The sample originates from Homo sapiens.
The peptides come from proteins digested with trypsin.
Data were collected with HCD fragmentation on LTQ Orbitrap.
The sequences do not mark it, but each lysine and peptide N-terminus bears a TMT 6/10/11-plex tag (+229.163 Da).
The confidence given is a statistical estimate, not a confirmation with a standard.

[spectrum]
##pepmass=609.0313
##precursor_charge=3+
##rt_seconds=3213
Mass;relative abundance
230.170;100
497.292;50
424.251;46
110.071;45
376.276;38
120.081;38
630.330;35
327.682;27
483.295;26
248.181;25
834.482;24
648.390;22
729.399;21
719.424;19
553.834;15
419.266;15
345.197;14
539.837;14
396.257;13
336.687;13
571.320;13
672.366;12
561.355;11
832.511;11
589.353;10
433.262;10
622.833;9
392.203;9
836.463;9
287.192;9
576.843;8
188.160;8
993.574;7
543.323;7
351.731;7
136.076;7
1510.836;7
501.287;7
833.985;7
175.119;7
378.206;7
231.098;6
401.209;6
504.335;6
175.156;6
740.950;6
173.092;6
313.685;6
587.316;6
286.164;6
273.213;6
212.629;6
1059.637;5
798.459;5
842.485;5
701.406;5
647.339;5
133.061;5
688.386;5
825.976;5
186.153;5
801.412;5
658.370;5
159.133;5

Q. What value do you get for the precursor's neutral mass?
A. Evaluating 3 × (m/z − 1.00728) gives 1824.072 Da.

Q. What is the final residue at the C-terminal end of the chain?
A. K, lysine.

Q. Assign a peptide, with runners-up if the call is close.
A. {"DKYQLASGQK": "high, 99%"}

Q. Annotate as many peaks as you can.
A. [(136.076, "immonium Y"), (230.170, "intact tag"), (345.197, "b1"), (351.731, "b2++"), (376.276, "y1"), (433.262, "b3++"), (497.292, "b4++"), (504.335, "y2"), (553.834, "b5++"), (561.355, "y3"), (589.353, "b6++"), (648.390, "y4"), (719.424, "y5"), (740.950, "y9++"), (832.511, "y6"), (993.574, "b4")]

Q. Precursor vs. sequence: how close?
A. By calculation the m/z is 609.0311, which means an error of +0.4 ppm.

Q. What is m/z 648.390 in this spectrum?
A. The signal at m/z 648.390 corresponds to y4, namely the last 4 residues (SGQK), charge 1+.